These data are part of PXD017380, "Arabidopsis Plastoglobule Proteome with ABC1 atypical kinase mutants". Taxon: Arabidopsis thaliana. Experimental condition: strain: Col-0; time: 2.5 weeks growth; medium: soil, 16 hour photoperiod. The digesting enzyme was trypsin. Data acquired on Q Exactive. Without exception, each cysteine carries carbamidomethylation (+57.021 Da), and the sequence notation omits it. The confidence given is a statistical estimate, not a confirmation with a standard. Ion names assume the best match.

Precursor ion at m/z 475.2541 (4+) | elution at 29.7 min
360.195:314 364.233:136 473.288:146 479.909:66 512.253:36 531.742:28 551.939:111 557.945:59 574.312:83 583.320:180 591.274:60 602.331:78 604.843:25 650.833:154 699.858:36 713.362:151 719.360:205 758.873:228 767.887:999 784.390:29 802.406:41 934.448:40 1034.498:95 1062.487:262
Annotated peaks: y3 (360.195), y4 (473.288), y5 (602.331), y10^2 (650.833), y11^2 (719.360), y11^3 (479.909), y12^2 (767.887), y12^3 (512.253), y13^3 (557.945), b3 (364.233), b9^2 (583.320), b11^2 (713.362), y12-H2O^2 (758.873), b9-H2O^2 (574.312), int PHFRYT (802.406)
Peptide matches: {"LLHPHFRYTMEINAR": "very strong, 99%"}
Formula: C86H132N26O21S
Bonds covered: 8 of 14
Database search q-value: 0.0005
Precursor neutral mass: 1896.987 Da
Residues whose order the peaks leave open: F6-T9, N13-R15